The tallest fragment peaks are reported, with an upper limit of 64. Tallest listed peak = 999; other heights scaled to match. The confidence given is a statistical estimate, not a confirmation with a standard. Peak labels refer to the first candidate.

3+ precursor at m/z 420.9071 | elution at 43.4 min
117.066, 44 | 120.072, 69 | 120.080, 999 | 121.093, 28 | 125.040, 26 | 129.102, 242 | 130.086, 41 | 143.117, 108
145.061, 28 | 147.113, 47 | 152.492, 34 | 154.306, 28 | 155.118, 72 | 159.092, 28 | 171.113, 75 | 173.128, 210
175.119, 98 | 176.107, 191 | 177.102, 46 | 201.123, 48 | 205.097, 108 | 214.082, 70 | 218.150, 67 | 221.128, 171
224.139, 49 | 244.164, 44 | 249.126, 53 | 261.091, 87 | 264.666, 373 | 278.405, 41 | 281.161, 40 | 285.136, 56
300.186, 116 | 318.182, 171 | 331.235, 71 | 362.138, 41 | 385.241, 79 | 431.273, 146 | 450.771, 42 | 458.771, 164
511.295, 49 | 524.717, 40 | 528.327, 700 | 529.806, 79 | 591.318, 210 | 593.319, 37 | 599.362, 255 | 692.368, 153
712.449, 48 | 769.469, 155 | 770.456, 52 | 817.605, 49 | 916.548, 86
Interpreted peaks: {"117.07": "a2+", "120.08": "imm(F)", "143.12": "int. GL-CO", "145.06": "b2+", "171.11": "int. GL", "173.13": "int. SI-CO", "175.12": "y1+", "177.10": "int. FG-CO", "201.12": "int. SI", "205.10": "int. FG", "214.08": "b3-H2O+", "264.67": "y5++", "300.19": "y6++", "318.18": "int. IFG", "385.24": "y8++", "431.27": "y4+", "458.77": "y9++", "511.30": "y5-NH3+", "528.33": "y5+", "599.36": "y6+", "712.45": "y7+", "769.47": "y8+"}
Top hit: GSSIFGLAPGKAR (almost certain)
Mods: none; Chemical formula: C56H93N17O16; Theoretical neutral mass: 1259.6986 Da; Precursor mass error: +0.7 ppm; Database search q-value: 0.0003; Residues whose order the peaks leave open: G1-S2, S3-I4, G10-A12

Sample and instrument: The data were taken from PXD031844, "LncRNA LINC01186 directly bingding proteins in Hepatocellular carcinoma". Species: Homo sapiens. Sample details: strain: HepG2; material: cell lysate; extract: RNA pulldown, in-gel tryptic digest. Protease for the digest: trypsin. Instrument and fragmentation method: Orbitrap Fusion, HCD.